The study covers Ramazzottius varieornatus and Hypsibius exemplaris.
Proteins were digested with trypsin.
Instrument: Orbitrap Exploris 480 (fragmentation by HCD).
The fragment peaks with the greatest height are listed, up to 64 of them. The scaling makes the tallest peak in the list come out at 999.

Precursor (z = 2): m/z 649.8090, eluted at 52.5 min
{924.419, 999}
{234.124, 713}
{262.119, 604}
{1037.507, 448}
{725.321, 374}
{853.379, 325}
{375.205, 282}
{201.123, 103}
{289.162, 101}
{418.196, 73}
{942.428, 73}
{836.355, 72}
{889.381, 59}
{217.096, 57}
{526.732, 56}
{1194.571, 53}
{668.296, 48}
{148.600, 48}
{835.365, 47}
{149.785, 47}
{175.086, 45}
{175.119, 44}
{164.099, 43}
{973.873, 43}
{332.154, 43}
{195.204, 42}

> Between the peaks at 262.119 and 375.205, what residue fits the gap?
Peak-to-peak difference 113.086; matches leucine or isoleucine (L/I), residue mass 113.084.

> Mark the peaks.
* 924.42 = y8
* 234.12 = a2
* 262.12 = b2
* 1037.51 = y9
* 725.32 = y6
* 853.38 = y7
* 375.21 = b3
* 289.16 = y2
* 836.36 = y7-NH3
* 668.30 = y5
* 835.37 = y7-H2O
* 175.12 = y1

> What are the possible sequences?
NFIAQGSYENR
Match confidence: confident

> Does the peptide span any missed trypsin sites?
There are none.

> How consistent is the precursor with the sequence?
Theoretical m/z 649.8098; mass error -1.3 ppm.

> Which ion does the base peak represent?
m/z 924.419 is identified as y8, representing the last 8 residues (AQGSYENR), charge 1+.

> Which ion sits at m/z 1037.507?
Ion y9 is the peak at m/z 1037.507: the last 9 residues (IAQGSYENR), charge 1+.